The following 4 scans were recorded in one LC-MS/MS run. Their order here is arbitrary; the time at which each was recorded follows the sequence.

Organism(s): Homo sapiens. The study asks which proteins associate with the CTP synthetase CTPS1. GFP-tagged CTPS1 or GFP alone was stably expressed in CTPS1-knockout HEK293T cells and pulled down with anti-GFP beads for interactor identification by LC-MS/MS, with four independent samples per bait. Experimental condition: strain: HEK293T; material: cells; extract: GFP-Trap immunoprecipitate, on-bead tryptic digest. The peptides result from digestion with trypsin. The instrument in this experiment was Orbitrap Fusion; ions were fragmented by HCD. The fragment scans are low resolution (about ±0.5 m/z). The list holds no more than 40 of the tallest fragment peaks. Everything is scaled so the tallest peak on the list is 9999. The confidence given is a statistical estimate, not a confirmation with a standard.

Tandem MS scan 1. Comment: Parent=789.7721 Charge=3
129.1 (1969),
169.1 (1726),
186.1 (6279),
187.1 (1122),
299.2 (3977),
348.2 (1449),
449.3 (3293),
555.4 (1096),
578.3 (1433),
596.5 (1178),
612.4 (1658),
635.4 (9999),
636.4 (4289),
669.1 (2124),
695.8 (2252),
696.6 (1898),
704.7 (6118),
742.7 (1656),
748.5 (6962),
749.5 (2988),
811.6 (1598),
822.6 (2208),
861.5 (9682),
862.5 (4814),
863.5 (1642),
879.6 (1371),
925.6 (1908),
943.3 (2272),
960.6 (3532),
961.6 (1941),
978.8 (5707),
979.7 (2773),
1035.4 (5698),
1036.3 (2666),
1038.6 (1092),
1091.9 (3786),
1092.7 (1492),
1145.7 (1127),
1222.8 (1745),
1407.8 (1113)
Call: GQLLAQLRNLDNAVLIGETGSGK
Confidence in the match: 99%
Interpreted peaks: {"129.1": "y1-H2O", "169.1": "b2-NH3", "186.1": "b2", "299.2": "b3", "348.2": "y4", "449.3": "y5", "578.3": "y6", "635.4": "y7", "636.4": "y7+i", "669.1": "b12(2+)", "704.7": "b13(2+)", "748.5": "y8", "749.5": "y8+i", "822.6": "y16(2+)", "861.5": "y9", "862.5": "y9+i", "943.3": "y18(2+)", "960.6": "y10", "961.6": "y10+i", "978.8": "y19(2+)", "1035.4": "y20(2+)", "1091.9": "y21(2+)", "1145.7": "y12", "1222.8": "b11", "1407.8": "b13"}
RT (min): 80.5

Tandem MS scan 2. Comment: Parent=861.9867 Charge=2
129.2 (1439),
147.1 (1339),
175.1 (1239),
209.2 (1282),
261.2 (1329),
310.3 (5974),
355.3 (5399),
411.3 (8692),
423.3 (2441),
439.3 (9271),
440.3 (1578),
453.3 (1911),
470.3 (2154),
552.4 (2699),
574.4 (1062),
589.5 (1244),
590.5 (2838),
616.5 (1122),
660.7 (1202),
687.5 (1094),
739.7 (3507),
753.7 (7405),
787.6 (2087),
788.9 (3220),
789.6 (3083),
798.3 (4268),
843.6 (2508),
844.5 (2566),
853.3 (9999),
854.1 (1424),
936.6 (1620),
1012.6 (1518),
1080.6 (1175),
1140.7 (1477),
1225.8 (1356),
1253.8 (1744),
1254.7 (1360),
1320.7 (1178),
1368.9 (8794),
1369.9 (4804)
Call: LFIIRGSPQQIDHAK
Confidence in the match: 99%
Interpreted peaks: {"129.2": "y1-H2O", "147.1": "y1", "261.2": "b2", "355.3": "y3", "411.3": "y7-H2O(2+)", "453.3": "y4-NH3", "470.3": "y4", "753.7": "b13(2+)", "787.6": "b7", "788.9": "b14(2+)", "853.3": "prec-H2O(2+)", "936.6": "y8", "1012.6": "b9", "1080.6": "y10", "1140.7": "b10", "1225.8": "a11", "1253.8": "b11", "1254.7": "b11+i", "1368.9": "b12", "1369.9": "b12+i"}
RT (min): 32.0

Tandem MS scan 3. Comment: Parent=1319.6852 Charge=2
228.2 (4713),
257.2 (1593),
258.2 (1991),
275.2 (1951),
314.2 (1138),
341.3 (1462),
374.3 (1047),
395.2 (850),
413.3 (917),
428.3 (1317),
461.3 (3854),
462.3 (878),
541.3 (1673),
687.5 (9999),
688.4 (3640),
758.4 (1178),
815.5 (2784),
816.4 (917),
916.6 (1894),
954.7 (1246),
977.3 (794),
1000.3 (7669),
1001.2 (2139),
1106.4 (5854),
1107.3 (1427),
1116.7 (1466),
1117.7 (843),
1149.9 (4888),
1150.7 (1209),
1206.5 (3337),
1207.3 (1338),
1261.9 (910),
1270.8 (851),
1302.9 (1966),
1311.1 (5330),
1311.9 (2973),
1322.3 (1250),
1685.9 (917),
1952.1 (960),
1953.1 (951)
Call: VQISPDSGGLPERSVSLTGAPESVQK
Confidence in the match: 99%
Interpreted peaks: {"228.2": "b2", "257.2": "y2-H2O", "258.2": "y2-NH3", "275.2": "y2", "341.3": "b3", "374.3": "y3", "428.3": "b4", "461.3": "y4", "462.3": "y4+i", "687.5": "y6", "688.4": "y6+i", "758.4": "y7", "815.5": "y8", "816.4": "y8+i", "916.6": "y9", "954.7": "b10", "1000.3": "y20(2+)", "1106.4": "y22(2+)", "1116.7": "y11", "1117.7": "y11+i", "1149.9": "y23(2+)", "1206.5": "y24(2+)", "1302.9": "y13", "1311.1": "prec-H2O(2+)", "1952.1": "b20", "1953.1": "b20+i"}
RT (min): 53.7

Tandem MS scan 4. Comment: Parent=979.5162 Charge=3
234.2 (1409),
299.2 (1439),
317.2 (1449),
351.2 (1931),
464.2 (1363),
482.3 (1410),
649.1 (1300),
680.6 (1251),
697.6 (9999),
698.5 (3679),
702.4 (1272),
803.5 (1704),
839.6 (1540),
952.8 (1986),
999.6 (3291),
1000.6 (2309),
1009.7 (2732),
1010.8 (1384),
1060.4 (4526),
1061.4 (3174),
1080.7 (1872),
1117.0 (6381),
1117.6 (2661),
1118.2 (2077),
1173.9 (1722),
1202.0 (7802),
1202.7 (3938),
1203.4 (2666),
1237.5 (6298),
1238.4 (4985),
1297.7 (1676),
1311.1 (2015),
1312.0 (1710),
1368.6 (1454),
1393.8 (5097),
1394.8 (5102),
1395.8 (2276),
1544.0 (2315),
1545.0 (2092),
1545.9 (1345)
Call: TTNFAGILSQGLRIAPPEAPVTGYMFGK
Confidence in the match: 99%
Interpreted peaks: {"299.2": "b3-H2O", "317.2": "b3", "351.2": "y3", "464.2": "b4", "482.3": "y4", "649.1": "y12(2+)", "680.6": "b13(2+)", "697.6": "y13(2+)", "702.4": "y6", "803.5": "y7", "952.8": "y18(2+)", "999.6": "y9", "1000.6": "y9+i", "1060.4": "y20(2+)", "1117.0": "y21(2+)", "1118.2": "b22(2+)", "1202.0": "y23(2+)", "1237.5": "y24(2+)", "1311.1": "y25(2+)", "1393.8": "y13", "1394.8": "y13+i", "1544.0": "b15", "1545.0": "b15+i"}
RT (min): 103.6